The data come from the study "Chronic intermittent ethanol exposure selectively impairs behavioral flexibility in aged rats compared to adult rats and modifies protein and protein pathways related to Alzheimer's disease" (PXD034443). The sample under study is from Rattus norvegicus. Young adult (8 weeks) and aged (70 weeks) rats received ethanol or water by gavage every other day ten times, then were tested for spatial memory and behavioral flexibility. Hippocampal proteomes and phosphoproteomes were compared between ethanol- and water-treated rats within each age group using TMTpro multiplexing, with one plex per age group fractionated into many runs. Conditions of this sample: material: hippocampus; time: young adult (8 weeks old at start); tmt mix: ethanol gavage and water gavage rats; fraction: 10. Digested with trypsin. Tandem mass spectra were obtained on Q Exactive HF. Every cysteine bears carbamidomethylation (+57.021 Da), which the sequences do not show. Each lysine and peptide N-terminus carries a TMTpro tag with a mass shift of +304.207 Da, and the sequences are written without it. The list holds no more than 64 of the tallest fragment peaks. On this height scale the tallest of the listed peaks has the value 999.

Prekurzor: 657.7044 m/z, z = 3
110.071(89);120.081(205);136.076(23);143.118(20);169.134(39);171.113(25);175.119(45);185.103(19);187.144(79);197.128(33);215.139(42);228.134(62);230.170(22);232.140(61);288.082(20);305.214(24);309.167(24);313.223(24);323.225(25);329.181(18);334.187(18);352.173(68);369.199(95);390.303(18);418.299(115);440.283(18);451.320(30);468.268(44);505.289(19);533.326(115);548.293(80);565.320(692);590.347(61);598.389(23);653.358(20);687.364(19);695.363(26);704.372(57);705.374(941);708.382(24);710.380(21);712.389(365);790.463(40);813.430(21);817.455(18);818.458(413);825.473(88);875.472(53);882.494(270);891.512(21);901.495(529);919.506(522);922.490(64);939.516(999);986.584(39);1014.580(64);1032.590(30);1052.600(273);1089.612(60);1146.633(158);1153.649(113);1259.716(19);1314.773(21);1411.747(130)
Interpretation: IDGDITLGGLFPVHGR 0.99
Modifications: only the fixed ones | Chemical formula: C83[13C]7H144N22[15N]2O25 | Theoretical neutral mass: 1970.0910 Da | Error: +0.2 ppm | Matched intensity: 92% | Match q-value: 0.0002 | Protein's organism: Rattus norvegicus | Stretches of unproven order: none
Fragment annotation: 939.52 is y9, 705.37 is b4, 565.32 is y5, 901.50 is b6-H2O, 919.51 is b6, 818.46 is b5, 712.39 is y6, 1052.60 is y10, 882.49 is y8, 120.08 is F immonium, 1146.63 is b9, 418.30 is b1, 533.33 is b2, 1153.65 is y11, 369.20 is y3, 110.07 is H immonium, 825.47 is y7, 548.29 is y5-NH3, 187.14 is IT-CO internal, 352.17 is y3-NH3, 922.49 is y9-NH3, 1014.58 is b7-H2O, 228.13 is LGG internal, 232.14 is y2, 590.35 is b3, 1089.61 is b8, 175.12 is y1, 468.27 is y4, 215.14 is IT internal, 790.46 is a5, 169.13 is PV-CO internal, 197.13 is PV internal, 1032.59 is b7, 695.36 is y6-NH3, 171.11 is LG internal, 305.21 is intact tag, 891.51 is a6, 288.08 is DGD internal, 143.12 is LG-CO internal, 1259.72 is b10, 687.36 is b4-H2O, 185.10 is y3++, 390.30 is a1, 334.19 is PVH internal, 329.18 is TLGG internal